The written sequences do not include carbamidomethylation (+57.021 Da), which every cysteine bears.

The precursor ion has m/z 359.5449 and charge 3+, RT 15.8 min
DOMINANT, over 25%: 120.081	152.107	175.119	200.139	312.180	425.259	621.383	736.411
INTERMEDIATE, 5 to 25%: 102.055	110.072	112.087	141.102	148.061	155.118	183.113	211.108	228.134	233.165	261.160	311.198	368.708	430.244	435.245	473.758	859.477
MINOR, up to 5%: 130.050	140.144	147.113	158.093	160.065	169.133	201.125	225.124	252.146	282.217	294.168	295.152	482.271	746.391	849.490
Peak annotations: 175.119 y1 +R; 312.180 y2 +H; 425.259 y3 +I; 621.383 y4 +K[Crotonyl]; 311.198 y4²⁺; 736.411 y5 +D; 368.708 y5²⁺; 849.490 y6 +L; 482.271 y7²⁺ +N; 228.134 b2 +IN; 158.093 y1-NH3; 294.168 y2-H2O; 295.152 y2-NH3; 473.758 y7-NH3²⁺; 211.108 b2-NH3; 200.139 a2; 110.072 H immonium; 112.087 R-NH3 immonium
Ranked matches:
1) INLDK[Crotonyl]IHR (secure)
Modified residues: crotonylation on K5 | Theoretical neutral mass: 1075.6138 Da | Precursor error: -0.9 ppm | Backbone bonds with an ion: 7 of 7 | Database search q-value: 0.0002 | Taxon: Escherichia coli | Measured neutral mass: 1075.613 Da

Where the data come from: The origin of the sample is Escherichia coli. Whole-cell protein digested with trypsin; crotonyl-lysine peptides enriched with anti-crotonyl resin; nanoLC on a 15 cm C18 column with a 40 min gradient; NSI Q Exactive Plus MS/MS. Peptides were produced with trypsin as the protease. These are HCD spectra.